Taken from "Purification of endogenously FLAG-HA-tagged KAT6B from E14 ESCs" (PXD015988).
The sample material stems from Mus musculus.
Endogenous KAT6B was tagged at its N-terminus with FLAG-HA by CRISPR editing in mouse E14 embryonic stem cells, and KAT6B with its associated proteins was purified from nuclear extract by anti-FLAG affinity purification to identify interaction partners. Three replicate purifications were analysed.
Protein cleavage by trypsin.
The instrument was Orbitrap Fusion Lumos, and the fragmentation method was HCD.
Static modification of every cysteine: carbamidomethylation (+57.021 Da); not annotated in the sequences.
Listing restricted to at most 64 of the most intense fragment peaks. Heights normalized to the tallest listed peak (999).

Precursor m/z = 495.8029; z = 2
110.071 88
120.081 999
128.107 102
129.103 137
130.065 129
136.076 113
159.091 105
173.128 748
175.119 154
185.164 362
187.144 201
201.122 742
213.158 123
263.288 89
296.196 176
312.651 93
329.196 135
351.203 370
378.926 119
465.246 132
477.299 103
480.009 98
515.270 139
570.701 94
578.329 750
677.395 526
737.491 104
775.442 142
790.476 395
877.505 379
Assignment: LSLVLNFGK 99%
Theoretical neutral mass: 989.5910 Da
Mass error: +0.3 ppm
Precursor neutral mass: 989.591 Da
Stretches of unproven order: F7-K9
Fragment ions:
110.071 88 none
120.081 999 F immonium
128.107 102 none
129.103 137 y1-H2O
130.065 129 none
136.076 113 none
159.091 105 none
173.128 748 a2
175.119 154 none
185.164 362 int(LV-CO)
187.144 201 none
201.122 742 b2
213.158 123 int(LV)
263.288 89 none
296.196 176 b3-H2O
312.651 93 none
329.196 135 none
351.203 370 y3
378.926 119 none
465.246 132 y4
477.299 103 none
480.009 98 none
515.270 139 none
570.701 94 none
578.329 750 y5
677.395 526 y6
737.491 104 none
775.442 142 none
790.476 395 y7
877.505 379 y8